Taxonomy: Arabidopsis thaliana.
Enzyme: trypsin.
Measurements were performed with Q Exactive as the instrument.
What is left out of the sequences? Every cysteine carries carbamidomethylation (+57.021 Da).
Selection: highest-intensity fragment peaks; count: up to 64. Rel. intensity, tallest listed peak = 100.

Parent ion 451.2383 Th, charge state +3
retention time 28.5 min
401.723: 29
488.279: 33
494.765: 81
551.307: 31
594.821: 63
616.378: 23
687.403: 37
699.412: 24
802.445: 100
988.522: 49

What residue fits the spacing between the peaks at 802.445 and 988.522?
They sit 186.077 apart, and that matches tryptophan (W) (residue mass 186.079).

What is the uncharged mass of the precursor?
Neutral mass = 3 × (m/z − 1.00728) = 1350.693 Da.

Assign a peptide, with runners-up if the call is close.
YSLWGEKAEIR - confident

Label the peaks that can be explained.
* 802.445 = y(7)
* 494.765 = y(8)++
* 594.821 = y(10)++
* 988.522 = y(8)
* 488.279 = y(4)
* 551.307 = y(9)++
* 401.723 = y(7)++
* 616.378 = y(5)

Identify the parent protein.
Chlorophyllase-1 (CLH1, O22527), residues 287 to 297; the same sequence is also encoded elsewhere (other genes: 2).

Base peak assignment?
The peak at m/z 802.445 comes from y(7), that is, the last 7 residues (GEKAEIR), charge 1+.